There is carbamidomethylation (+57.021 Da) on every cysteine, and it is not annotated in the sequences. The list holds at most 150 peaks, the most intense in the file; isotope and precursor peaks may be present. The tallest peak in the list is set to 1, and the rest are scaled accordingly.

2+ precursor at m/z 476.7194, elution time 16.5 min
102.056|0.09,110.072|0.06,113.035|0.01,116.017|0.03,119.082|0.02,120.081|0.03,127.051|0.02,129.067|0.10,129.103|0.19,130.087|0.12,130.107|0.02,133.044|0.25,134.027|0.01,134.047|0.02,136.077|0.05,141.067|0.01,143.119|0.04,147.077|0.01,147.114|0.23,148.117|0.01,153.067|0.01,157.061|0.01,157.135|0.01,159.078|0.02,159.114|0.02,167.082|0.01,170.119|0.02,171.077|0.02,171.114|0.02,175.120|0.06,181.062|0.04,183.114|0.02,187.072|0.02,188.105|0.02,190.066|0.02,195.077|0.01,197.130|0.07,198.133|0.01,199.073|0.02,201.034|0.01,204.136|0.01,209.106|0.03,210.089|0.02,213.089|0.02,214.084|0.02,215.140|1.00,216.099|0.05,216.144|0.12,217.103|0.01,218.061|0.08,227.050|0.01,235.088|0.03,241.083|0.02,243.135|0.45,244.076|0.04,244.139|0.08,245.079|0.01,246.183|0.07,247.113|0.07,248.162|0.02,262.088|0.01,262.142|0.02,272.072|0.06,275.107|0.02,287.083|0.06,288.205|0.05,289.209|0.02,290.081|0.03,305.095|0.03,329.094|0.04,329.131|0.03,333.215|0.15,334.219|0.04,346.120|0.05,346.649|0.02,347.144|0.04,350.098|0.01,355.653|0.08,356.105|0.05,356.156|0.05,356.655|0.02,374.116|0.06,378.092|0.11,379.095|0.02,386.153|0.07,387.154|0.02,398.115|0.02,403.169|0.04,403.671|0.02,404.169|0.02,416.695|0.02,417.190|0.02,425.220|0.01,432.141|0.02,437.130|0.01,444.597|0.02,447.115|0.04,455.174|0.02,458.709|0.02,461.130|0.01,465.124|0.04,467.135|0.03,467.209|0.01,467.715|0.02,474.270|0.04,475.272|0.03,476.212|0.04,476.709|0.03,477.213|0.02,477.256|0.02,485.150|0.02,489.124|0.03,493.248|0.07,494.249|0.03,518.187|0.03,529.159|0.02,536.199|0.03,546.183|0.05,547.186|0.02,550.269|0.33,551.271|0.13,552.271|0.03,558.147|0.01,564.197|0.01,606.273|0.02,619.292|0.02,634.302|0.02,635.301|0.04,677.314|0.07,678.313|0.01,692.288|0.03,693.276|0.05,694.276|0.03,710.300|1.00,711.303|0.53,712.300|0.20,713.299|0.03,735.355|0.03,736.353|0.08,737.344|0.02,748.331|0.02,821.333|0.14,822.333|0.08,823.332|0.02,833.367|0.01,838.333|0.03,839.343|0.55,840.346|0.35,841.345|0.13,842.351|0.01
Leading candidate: IQ(deam)CGCSVK - high, 99%
Modifications: deamidation on Q2 | Explained intensity: 72% | Bonds covered: 7 of 7 | Source protein: Glycine dehydrogenase (decarboxylating), mitochondrial (GLDC, P23378) | Protein positions: 440-447 | Protein's organism: Homo sapiens | Measured neutral mass: 951.424 Da | Order not shown by the fragments: none
Peaks accounted for: y1-H2O+ 129.103 | y1-NH3+ 130.087 | y1-H2O+ isotope 130.107 | imm. C(cam) 133.044 | imm. C(cam) isotope 134.047 | y1+ 147.114 | y1+ isotope 148.117 | internal CG-CO 190.066 | a2+ 215.140 | a2+ isotope 216.144 | internal CG 218.061 | b2+ 243.135 | b2+ isotope 244.139 | y2+ 246.183 | internal Q(deam)C-CO 262.088 | internal GCS-H2O 287.083 | internal Q(deam)C 290.081 | internal GCS 305.095 | y3+ 333.215 | y3+ isotope 334.219 | y6-H2O++ 346.649 | y6-NH3++ 347.144 | y6++ 355.653 | y6++ isotope 356.156 | y6++ 2nd isotope 356.655 | internal CGC 378.092 | internal CGC isotope 379.095 | b3+ 403.169 | b3+ isotope 404.169 | internal CGCS 465.124 | prec-H2O++ 467.715 | y4+ 493.248 | y4+ isotope 494.249 | y5+ 550.269 | y5+ isotope 551.271 | y5+ 2nd isotope 552.271 | y6-H2O+ 692.288 | y6-NH3+ 693.276 | y6-NH3+ isotope 694.276 | y6+ 710.300 | y6+ isotope 711.303 | y6+ 2nd isotope 712.300 | y6+ 3rd isotope 713.299 | y7-H2O+ 821.333 | y7-H2O+ isotope 822.333 | y7-H2O+ 2nd isotope 823.332 | y7+ 839.343 | y7+ isotope 840.346 | y7+ 2nd isotope 841.345 | y7+ 3rd isotope 842.351

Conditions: The analysed material came from Homo sapiens. Recorded for this sample: method: Q Exactive, LC-MS/MS. Proteins were digested with trypsin. Precursors were fragmented using HCD.